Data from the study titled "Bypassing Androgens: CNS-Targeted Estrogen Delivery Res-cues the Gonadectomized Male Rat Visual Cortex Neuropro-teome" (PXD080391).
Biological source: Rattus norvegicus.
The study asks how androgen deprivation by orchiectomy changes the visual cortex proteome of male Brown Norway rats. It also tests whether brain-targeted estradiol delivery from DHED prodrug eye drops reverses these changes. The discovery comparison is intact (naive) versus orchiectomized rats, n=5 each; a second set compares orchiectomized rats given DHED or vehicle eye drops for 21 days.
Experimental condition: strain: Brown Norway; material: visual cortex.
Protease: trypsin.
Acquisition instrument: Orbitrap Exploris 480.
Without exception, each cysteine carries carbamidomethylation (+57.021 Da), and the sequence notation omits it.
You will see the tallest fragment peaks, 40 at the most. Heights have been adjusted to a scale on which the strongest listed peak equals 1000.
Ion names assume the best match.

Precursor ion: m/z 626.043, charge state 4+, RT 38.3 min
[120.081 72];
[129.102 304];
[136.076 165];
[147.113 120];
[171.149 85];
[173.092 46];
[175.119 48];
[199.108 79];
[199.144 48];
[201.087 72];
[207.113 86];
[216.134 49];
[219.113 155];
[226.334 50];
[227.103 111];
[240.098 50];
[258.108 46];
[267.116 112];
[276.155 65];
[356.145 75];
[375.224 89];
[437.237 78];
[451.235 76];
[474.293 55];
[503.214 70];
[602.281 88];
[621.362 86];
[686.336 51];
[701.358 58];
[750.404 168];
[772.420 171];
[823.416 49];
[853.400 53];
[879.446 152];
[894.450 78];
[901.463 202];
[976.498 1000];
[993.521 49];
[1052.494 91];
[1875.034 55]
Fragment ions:
imm(F): 120.081
y(1)-H2O+: 129.102
imm(Y): 136.076
y(1)+: 147.113
y(3)-NH3++: 173.092
a(2)+: 267.116
Candidates, best first:
1. YMSFTSGDKSAHGYIAAHQSNTK | 0.60